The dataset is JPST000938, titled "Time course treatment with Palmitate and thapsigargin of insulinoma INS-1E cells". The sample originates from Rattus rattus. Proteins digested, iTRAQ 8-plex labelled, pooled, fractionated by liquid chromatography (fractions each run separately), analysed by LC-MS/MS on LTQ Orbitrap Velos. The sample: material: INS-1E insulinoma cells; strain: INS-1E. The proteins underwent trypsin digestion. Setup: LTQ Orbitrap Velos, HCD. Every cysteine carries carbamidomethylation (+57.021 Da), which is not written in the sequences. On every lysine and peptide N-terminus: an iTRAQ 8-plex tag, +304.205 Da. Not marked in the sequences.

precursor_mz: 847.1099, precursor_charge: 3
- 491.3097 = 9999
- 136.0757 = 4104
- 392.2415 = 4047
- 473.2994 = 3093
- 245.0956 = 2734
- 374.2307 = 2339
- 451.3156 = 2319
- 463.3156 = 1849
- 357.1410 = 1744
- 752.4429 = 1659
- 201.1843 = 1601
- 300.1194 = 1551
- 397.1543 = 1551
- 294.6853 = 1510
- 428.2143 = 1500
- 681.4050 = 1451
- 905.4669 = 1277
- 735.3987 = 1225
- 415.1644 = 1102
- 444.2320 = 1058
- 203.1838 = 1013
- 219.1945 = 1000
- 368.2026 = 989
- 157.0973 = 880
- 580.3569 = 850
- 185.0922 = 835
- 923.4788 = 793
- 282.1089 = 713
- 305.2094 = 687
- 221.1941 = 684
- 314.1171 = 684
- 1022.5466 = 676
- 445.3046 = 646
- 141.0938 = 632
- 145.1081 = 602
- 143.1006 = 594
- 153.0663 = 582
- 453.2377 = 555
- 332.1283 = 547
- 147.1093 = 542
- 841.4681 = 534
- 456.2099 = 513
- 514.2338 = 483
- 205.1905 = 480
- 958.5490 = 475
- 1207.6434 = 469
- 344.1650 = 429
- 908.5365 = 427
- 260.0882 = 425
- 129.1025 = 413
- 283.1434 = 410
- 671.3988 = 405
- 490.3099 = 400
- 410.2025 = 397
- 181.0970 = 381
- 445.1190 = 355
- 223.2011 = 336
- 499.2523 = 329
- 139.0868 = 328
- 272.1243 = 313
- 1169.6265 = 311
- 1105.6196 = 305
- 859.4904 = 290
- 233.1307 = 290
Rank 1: SVPM[+15.9949]STVFYPSDGVATEK
Chance of being right: 0.99
Also possible: none close
Calculated monoisotopic mass: 2538.3137 Da
Precursor mass error: -2.3 ppm
From protein: Transketolase (Tkt, P50137)
Location: 439-456
Precursor neutral mass: 2538.308 Da
Stretches of unproven order: P3-M4, S5-T6, P10-D12, G13-V14
Peak annotations: 129.1025 = GV-CO internal | 136.0757 = immonium Y | 157.0973 = GV internal | 185.0922 = PS internal | 245.0956 = PM[+15.9949] internal | 260.0882 = SDG internal | 272.1243 = DGV internal | 282.1089 = PSD-H2O internal | 300.1194 = PSD internal | 305.2094 = cleaved tag | 314.1171 = PM[+15.9949]S-H2O internal | 332.1283 = PM[+15.9949]S internal | 344.1650 = VPM[+15.9949] internal | 357.1410 = PSDG internal | 392.2415 = b1 | 410.2025 = VFY internal | 451.3156 = y1 | 456.2099 = PSDGV internal | 463.3156 = a2 | 473.2994 = b2-H2O | 491.3097 = b2 | 580.3569 = y2 | 671.3988 = b4-CH4SO | 681.4050 = y3 | 735.3987 = b4 | 752.4429 = y4 | 859.4904 = b6-CH4SO | 905.4669 = b6-H2O | 908.5365 = y6 | 923.4788 = b6 | 958.5490 = b7-CH4SO | 1022.5466 = b7 | 1105.6196 = b8-CH4SO | 1169.6265 = b8 | 1207.6434 = y9